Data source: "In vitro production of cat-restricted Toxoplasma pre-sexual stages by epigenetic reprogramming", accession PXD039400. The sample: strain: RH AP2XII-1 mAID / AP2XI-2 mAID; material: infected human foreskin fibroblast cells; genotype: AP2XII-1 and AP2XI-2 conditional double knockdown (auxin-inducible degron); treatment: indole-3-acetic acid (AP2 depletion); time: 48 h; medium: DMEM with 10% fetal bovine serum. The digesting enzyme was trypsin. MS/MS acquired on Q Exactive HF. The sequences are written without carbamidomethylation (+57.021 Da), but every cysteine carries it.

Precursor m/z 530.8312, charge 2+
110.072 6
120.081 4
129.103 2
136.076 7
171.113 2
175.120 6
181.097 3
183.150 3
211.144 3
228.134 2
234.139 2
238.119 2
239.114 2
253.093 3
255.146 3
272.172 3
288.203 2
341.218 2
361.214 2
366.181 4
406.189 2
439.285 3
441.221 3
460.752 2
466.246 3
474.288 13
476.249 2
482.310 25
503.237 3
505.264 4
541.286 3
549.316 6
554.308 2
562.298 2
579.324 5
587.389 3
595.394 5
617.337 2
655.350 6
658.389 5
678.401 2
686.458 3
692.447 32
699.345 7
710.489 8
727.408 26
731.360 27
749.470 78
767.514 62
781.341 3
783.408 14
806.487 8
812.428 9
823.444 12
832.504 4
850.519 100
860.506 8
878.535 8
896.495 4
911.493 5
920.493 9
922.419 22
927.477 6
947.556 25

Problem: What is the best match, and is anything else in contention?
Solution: LPTGPLPLPR
Est. probability: 99%

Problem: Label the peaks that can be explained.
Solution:
- 850.519: y8
- 749.470: y7
- 692.447: y6
- 482.310: y4
- 474.288: y9++
- 175.120: y1
- 658.389: b7-H2O
- 595.394: y5
- 832.504: y8-H2O
- 211.144: b2
- 183.150: a2
- 272.172: y2
- 255.146: y2-NH3
Another precursor seems to contribute: DHIHLDLTHLPPATLHER, 4+, precursor 529.54. Ions: b2 253.093, b3 366.181, y3 441.221, b4 503.237, y4 554.308, y5 655.350, y7 823.444, y8 920.493